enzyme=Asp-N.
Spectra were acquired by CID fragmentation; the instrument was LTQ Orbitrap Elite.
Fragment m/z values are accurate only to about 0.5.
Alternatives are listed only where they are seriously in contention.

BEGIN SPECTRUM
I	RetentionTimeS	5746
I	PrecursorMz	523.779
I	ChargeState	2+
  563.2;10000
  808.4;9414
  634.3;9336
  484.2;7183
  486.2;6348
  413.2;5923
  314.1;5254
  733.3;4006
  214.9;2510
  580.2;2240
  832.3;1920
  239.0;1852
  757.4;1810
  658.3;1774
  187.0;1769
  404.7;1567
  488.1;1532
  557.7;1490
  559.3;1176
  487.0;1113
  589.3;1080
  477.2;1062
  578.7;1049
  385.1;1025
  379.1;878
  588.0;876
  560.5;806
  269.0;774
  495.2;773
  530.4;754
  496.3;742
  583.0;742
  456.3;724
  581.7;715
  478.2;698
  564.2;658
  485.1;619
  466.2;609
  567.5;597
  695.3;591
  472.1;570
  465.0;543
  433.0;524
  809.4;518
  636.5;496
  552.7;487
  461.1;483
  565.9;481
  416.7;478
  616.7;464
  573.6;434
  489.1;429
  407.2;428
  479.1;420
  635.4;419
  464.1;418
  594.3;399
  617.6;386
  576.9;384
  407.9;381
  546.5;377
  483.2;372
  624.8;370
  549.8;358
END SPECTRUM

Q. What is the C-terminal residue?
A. Glycine, G.

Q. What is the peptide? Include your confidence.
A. DVVVAPNLYG
ID confidence: secure, 99%
Lower-ranked matches: none found

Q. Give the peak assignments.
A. 239.0 [y2]; 563.2 [y5]; 634.3 [y6]; 733.3 [y7]; 832.3 [y8]; 214.9 [b2]; 314.1 [b3]; 413.2 [b4]; 484.2 [b5]; 695.3 [b7]; 808.4 [b8]; 187.0 [a2]; 385.1 [a4]; 485.1 [b5 13C]; 564.2 [y5 13C]; 635.4 [y6 13C]; 809.4 [b8 13C]

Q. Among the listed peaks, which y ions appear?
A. y2, y5, y6, y7 and y8.

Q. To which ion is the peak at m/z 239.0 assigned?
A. The m/z 239.0 peak is y2, meaning the last 2 residues (YG), charge 1+.

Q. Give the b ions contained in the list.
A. b2, b3, b4, b5, b7 and b8.

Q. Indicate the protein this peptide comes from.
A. Homoisocitrate dehydrogenase (lys12, O14104), residues 246 to 255.